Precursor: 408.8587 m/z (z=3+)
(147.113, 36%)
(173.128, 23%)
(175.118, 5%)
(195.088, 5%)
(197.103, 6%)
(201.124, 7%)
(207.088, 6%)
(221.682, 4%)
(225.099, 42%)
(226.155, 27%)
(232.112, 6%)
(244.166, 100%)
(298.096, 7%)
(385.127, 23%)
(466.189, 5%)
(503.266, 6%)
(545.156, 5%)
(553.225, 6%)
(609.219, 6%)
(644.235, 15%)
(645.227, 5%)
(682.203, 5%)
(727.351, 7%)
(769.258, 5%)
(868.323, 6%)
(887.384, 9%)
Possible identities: {"LSHC(+57.02)SHC(+57.02)VPK": "secure"}
Modified residues: carbamidomethylation on C4 and carbamidomethylation on C7 | Precursor mass error: +0.3 ppm | Share of listed intensity explained: 80% | Cleavages seen: 6 of 9 | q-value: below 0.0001 | Source protein: DDB1- and CUL4-associated factor 16 (DCAF16, Q9NXF7) | Measured neutral mass: 1223.554 Da
Peak labels: {"y1": 147.113, "a2": 173.128, "internal SH-CO": 197.103, "b2": 201.124, "internal SH-H2O": 207.088, "internal SH": 225.099, "y2-H2O": 226.155, "y2": 244.166, "internal HC(+57.02)": 298.096, "internal SHC(+57.02)": 385.127, "y4": 503.266, "internal C(+57.02)SHC(+57.02)": 545.156, "y6": 727.351, "y7": 887.384}

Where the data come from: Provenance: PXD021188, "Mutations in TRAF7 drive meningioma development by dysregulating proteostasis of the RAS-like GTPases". Organism of origin: Homo sapiens. The sample: material: primary meningeal cells; extract: tryptic digest, total proteome. Protease for the digest: trypsin. The instrument was Q Exactive HF.